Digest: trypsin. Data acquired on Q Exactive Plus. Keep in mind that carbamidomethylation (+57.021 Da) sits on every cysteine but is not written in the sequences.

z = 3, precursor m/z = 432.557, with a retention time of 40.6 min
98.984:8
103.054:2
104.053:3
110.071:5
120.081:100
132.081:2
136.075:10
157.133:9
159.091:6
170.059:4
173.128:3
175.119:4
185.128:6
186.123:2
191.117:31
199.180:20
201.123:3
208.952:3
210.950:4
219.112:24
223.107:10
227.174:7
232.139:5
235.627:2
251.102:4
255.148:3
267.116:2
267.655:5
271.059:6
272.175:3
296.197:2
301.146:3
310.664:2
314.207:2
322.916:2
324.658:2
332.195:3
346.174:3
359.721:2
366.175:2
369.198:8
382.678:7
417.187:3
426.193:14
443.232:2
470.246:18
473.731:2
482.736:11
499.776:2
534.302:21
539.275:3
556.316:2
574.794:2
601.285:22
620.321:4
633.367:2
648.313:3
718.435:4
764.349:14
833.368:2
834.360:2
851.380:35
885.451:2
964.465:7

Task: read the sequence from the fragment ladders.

Precursor: m/z 432.557; charge: 3+; neutral mass: 1294.649 Da.

y ladder, starting at 19.018 for water plus a proton, read from the C-terminus:
y1 175.119: +156.101 = R
y2 232.139: +57.020 = G
y3 369.198: +137.059 = H
y4 470.246: +101.048 = T
y5 601.285: +131.039 = M
y6 764.349: +163.064 = Y
y7 851.380: +87.031 = S
y8 964.465: +113.085 = L/I
From: last y ion; to: whole peptide (MH+); difference: 331.19 = residues left unassigned

b ladder, read from the N-terminal end, beginning with a proton (1.007):
b2 219.112: +218.105 = perhaps A + F (order unknown)
b3 332.195: +113.083 = L/I

Sequence with mass gaps: [218.105 Da]LLSYMTHGR. Leu and Ile weigh the same, so both are written L.

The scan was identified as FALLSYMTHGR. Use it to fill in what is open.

218.105 = FA (calculated 218.106)
Whole peptide: calculated 1294.649 Da, measured 1294.649.

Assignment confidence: confident, 99%
Identified fragments:
y1 +R	175.119
y2 +G	232.139
y3 +H	369.198
y4 +T	470.246
y4^2	235.627
y5 +M	601.285
y5^2	301.146
y6 +Y	764.349
y6^2	382.678
y7 +S	851.380
y7^2	426.193
y8 +L	964.465
y8^2	482.736
y9^2 +L	539.275
y10^2 +A	574.794
b2 +FA	219.112
b3 +L	332.195
y7-H2O	833.368
y7-NH3	834.360
y7-H2O^2	417.187
y8-H2O^2	473.731
a2	191.117
internal AL-CO	157.133
internal LS-CO	173.128
internal AL	185.128
internal LL-CO	199.180
internal LS	201.123
internal SY-CO	223.107
internal LL	227.174
internal SY	251.102
internal LLS-H2O	296.197
internal LLS	314.207
M immonium	104.053
H immonium	110.071
F immonium	120.081
Y immonium	136.075